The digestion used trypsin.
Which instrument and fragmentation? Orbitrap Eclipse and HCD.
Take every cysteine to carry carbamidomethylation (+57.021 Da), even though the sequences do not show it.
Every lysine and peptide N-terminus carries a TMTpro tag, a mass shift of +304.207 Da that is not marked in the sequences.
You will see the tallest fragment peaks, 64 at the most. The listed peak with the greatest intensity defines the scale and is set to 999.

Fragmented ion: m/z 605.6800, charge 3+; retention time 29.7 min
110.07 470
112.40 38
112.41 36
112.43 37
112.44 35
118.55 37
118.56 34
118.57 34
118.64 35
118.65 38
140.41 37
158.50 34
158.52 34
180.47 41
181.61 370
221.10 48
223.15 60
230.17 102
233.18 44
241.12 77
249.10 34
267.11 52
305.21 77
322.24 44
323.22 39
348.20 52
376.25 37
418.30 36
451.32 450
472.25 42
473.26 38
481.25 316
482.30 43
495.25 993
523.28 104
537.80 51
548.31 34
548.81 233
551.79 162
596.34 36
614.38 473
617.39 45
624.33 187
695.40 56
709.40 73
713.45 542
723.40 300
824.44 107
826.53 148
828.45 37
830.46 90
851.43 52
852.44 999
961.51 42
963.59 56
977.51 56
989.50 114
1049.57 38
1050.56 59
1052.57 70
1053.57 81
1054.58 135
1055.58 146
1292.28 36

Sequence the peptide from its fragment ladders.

Precursor (3+) at m/z 605.6800: neutral mass 1814.018 Da.

The y ladder begins at 19.018 (water plus a proton) and is read from the C-terminus:
y1 451.32: +432.30 = K(+304.21)
y2 614.38: +163.06 = Y
y3 713.45: +99.07 = V
y4 826.53: +113.08 = L/I
y5 963.59: +137.06 = H
MH+ minus the last y ion: 851.44 = residues left unassigned

The b-ion series, read from the N-terminus, with a start of 1.007 (one proton):
b? 523.28: +522.27 = perhaps A + M(+15.99), or M + S, after taking off the terminal +304.21 (order unknown)
b? 624.33: +101.05 = T
b? 723.40: +99.07 = V
b? 852.44: +129.04 = E
b? 989.50: +137.06 = H

From these steps alone: [522.27 Da]TVEHLVYK. Mass does not tell L from I, so L stands for either.

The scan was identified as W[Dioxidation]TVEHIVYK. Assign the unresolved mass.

522.27 = [TMTpro]-W[Dioxidation] (calculated 522.276)
Calculated mass 1814.022 Da; observed 1814.018 Da.

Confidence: good, 90%
Ion assignments:
- 110.07: immonium H
- 249.10: internal EH-H2O
- 267.11: internal EH
- 305.21: whole tag
- 451.32: y1
- 482.30: y5^2
- 495.25: b5^2
- 523.28: b1
- 551.79: b6^2
- 596.34: a2
- 614.38: y2
- 624.33: b2
- 695.40: a3
- 713.45: y3
- 723.40: b3
- 824.44: a4
- 826.53: y4
- 852.44: b4
- 961.51: a5
- 963.59: y5
- 989.50: b5